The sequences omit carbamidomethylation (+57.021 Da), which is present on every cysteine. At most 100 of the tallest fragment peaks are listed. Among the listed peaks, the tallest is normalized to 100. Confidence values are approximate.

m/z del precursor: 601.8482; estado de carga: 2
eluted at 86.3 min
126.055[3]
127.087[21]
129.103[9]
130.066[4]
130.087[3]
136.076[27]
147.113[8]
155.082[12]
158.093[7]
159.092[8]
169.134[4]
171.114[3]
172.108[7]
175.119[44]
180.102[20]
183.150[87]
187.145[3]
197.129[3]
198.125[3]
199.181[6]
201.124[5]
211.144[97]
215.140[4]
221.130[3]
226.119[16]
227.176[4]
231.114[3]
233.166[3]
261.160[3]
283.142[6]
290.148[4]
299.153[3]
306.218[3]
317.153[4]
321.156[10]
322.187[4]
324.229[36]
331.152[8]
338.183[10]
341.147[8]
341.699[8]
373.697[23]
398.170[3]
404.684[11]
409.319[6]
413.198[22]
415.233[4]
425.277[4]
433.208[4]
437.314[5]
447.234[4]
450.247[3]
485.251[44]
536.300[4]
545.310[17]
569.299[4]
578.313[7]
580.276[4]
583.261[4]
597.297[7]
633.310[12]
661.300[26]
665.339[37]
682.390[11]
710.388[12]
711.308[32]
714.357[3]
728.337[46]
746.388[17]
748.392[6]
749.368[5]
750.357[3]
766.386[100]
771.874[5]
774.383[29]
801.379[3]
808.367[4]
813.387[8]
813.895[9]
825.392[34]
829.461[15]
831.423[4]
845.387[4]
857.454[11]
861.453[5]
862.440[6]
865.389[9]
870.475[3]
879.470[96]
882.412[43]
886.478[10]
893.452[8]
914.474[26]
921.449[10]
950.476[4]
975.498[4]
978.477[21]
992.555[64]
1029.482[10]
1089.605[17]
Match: LPLLTSQQFR - very high
Chemical formula: C55H91N15O15; Calculated monoisotopic mass: 1201.6819 Da; Error: -0.1 ppm; Share of listed intensity explained: 45%; Bonds covered: 8 of 9; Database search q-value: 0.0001; Organism: Bombyx mori; Observed mass: 1201.682 Da; Order taken from the database: S6-Q7
Annotation: 175.12 = y1, 322.19 = y2, 450.25 = y3, 665.34 = y5, 766.39 = y6, 879.47 = y7, 992.56 = y8, 1089.61 = y9, 545.31 = y9++, 211.14 = b2, 324.23 = b3, 437.31 = b4, 158.09 = y1-NH3, 861.45 = y7-H2O, 862.44 = y7-NH3, 536.30 = y9-H2O++, 306.22 = b3-H2O, 183.15 = a2, 409.32 = a4, 187.15 = internal-LT-CO, 197.13 = internal-LT-H2O, 199.18 = internal-LL-CO, 215.14 = internal-LT, 227.18 = internal-LL, 425.28 = internal-PLLT
Likely also present: LM(ox)DRELFGPQDFYR, 3+, precursor 601.62. Ions: 338.18 = y2, 485.25 = y3, 661.30 = b5, 728.34 = y5, 774.38 = b6, 825.39 = y6, 882.41 = y7, 921.45 = b7, 978.48 = b8, 1029.48 = y8

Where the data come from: Sample source (organism): Bombyx mori. Sample details: material: whole animal; time: egg, freshly laid (white); stage: egg. Protease for the digest: trypsin. Data were collected with HCD fragmentation on Orbitrap Exploris 480.